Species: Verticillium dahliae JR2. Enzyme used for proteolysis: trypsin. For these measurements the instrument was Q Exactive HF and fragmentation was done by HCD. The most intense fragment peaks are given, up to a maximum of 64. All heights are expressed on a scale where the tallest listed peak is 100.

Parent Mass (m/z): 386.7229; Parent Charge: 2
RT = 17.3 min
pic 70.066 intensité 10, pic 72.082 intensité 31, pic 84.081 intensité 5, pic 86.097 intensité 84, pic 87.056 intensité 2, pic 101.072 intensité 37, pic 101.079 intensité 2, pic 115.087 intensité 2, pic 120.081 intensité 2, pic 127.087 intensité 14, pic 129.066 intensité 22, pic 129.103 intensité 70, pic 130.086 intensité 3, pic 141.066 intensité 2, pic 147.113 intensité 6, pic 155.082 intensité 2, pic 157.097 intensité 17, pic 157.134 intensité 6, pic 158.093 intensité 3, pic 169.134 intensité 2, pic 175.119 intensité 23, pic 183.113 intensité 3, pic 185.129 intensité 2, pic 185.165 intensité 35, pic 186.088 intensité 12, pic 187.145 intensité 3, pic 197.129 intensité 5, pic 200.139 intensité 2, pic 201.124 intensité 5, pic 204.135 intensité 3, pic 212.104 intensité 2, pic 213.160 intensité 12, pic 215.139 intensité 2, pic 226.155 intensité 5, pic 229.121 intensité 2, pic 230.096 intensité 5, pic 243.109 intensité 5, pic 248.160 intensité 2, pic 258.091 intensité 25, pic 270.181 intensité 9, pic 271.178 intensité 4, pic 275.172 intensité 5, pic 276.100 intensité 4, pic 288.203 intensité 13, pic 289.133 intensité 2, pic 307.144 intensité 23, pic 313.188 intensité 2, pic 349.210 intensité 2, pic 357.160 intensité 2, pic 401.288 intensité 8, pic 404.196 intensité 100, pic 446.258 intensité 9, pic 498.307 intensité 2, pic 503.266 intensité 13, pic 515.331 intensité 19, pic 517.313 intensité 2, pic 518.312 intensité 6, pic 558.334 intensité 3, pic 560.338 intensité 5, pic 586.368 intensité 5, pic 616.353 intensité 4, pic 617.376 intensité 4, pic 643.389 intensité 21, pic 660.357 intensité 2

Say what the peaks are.
mz,ion
404.196,y3
86.097,imm(L/I)
129.103,a2
185.165,VI-CO internal
72.082,imm(V)
258.091,PC[Carbamidomethyl] internal
307.144,y2
157.097,b2
503.266,y4
213.160,VI internal
70.066,imm(P)
270.181,b3
147.113,y1
230.096,PC[Carbamidomethyl]-CO internal
197.129,VP internal
84.081,imm(K-NH3)
616.353,y5
130.086,y1-NH3
357.160,VPC[Carbamidomethyl] internal
289.133,y2-H2O
169.134,VP-CO internal

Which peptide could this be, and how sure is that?
1. GVIVPC[Carbamidomethyl]K (98%)

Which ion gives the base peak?
m/z 404.196 represents y3, namely the last 3 residues (PCK), charge 1+.